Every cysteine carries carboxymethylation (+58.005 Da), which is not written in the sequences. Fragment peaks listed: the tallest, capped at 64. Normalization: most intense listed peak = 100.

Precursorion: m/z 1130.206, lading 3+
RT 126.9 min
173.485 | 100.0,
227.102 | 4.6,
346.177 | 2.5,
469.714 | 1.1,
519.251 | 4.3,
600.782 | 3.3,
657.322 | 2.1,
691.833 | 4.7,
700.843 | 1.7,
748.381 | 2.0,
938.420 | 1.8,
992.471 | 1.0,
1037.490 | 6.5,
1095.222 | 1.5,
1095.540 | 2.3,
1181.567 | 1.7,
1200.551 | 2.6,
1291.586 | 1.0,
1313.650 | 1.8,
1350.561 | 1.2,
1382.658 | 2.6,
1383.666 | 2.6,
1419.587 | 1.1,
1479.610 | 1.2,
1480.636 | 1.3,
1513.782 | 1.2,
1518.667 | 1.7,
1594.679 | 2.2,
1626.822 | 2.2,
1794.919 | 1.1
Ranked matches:
1. HLDTEVNEVYISLLPAPPDPEEEEEAAGVEP (prob. 0.90)
Mods: none
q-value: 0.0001
Neutral mass: 3387.596 Da
Residues whose order the peaks leave open: H1-E8, P15-A16, P17-P31
Interpreted peaks: 227.102 = y2-18, 469.714 = b8(2+), 519.251 = b9(2+), 600.782 = b10(2+), 657.322 = b11(2+), 691.833 = b12-18(2+), 700.843 = b12(2+), 748.381 = b13-18(2+), 938.420 = b8, 1037.490 = b9, 1200.551 = b10, 1313.650 = b11, 1382.658 = b12-18, 1383.666 = b12-18+i, 1479.610 = y14-18, 1594.679 = y15, 1626.822 = b14, 1794.919 = b16

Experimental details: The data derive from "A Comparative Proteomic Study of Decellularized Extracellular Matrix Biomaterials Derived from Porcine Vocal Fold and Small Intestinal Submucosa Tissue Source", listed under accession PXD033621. The specimen is from Sus scrofa. Recorded for this sample: material: vocal fold; treatment: native (not decellularized). The protease here was trypsin. The instrument in this experiment was Orbitrap Fusion.